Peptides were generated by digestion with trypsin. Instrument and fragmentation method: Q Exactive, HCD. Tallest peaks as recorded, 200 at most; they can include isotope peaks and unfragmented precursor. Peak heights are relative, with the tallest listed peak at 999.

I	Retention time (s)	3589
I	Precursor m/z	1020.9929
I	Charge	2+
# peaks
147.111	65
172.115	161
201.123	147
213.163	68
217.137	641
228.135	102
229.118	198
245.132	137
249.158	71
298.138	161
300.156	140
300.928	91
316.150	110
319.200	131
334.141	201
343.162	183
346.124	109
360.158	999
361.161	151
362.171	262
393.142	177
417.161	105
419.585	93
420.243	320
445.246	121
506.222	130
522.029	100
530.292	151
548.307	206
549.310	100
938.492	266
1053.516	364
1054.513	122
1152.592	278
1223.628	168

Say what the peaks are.
| m/z | ion |
|---|---|
| 147.11 | y1 |
| 201.12 | y2-NH3 |
| 217.14 | a2 |
| 228.14 | NI internal |
| 229.12 | ID internal |
| 245.13 | b2 |
| 298.14 | DLS-H2O internal |
| 300.16 | EAV internal |
| 316.15 | DLS internal |
| 319.20 | y3 |
| 346.12 | SEE internal |
| 360.16 | b3 |
| 361.16 | b3 isotope |
| 393.14 | DYN internal |
| 417.16 | SEEA internal |
| 420.24 | y4 |
| 506.22 | DYNI internal |
| 530.29 | y5-H2O |
| 548.31 | y5 |
| 549.31 | y5 isotope |
| 938.49 | y8 |
| 1053.52 | y9 |
| 1054.51 | y9 isotope |
| 1152.59 | y10 |
| 1223.63 | y11 |

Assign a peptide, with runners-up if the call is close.
1. MIDLSEEAVDYNIQTTAK	almost certain

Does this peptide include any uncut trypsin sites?
None were missed.

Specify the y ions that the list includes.
y1, y3, y4, y5, y8, y9, y10 and y11.

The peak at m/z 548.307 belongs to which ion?
The signal at m/z 548.307 corresponds to y5, namely the last 5 residues (QTTAK), charge 1+.

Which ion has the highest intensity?
For m/z 360.158, the assignment is b3: the first 3 residues (MID), charge 1+.